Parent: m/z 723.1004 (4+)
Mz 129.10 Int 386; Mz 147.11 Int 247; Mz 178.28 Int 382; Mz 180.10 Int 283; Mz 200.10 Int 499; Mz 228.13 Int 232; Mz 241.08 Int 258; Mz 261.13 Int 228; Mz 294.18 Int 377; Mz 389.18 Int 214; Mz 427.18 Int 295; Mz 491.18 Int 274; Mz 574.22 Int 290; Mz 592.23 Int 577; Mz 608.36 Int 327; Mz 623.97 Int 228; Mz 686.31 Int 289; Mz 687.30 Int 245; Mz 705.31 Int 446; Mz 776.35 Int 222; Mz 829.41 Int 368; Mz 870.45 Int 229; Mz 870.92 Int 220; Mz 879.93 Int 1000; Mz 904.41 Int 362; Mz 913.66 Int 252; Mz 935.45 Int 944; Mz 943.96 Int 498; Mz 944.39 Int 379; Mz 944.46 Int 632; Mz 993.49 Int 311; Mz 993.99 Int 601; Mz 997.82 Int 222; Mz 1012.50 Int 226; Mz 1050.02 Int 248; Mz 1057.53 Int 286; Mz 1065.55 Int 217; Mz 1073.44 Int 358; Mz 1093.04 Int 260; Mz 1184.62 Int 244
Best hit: LM(+15.99)DDTIAQVQTSGEAEKWFDKWFK
Posterior probability: 0.99
Runners-up: none in contention
Modified residues: oxidation on M2
Chemical formula: C131H193N31O41S
Backbone bonds with an ion: 14 of 23
Source protein: Glutamate/aspartate import solute-binding protein (gltI, P37902)
Position in protein: 248-271
Neutral mass: 2888.372 Da
Order not fixed by the main ion series: L1-M2, S12-E16, K17-W18, F19-D20, K21-W22
Explained peaks:
y1-H2O: 129.10
y1: 147.11
internal-AQ: 200.10
internal-QV: 228.13
b2: 261.13
y2: 294.18
b4-CH4SO: 427.18
b4: 491.18
b5-H2O: 574.22
b5: 592.23
y4: 608.36
b6-H2O: 687.30
b6: 705.31
b7: 776.35
y13++: 829.41
y6: 870.45
y14-H2O++: 870.92
y14++: 879.93
b8: 904.41
y15-NH3++: 935.45
y15++: 943.96
y15++ isotope: 944.46
y16++: 993.49
y16++ isotope: 993.99
y17++: 1057.53
y18++: 1093.04
y8: 1184.62

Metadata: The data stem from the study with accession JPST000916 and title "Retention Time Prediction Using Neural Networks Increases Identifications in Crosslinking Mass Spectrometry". The sample derives from Escherichia coli. Enzyme: trypsin. Spectra from Q Exactive.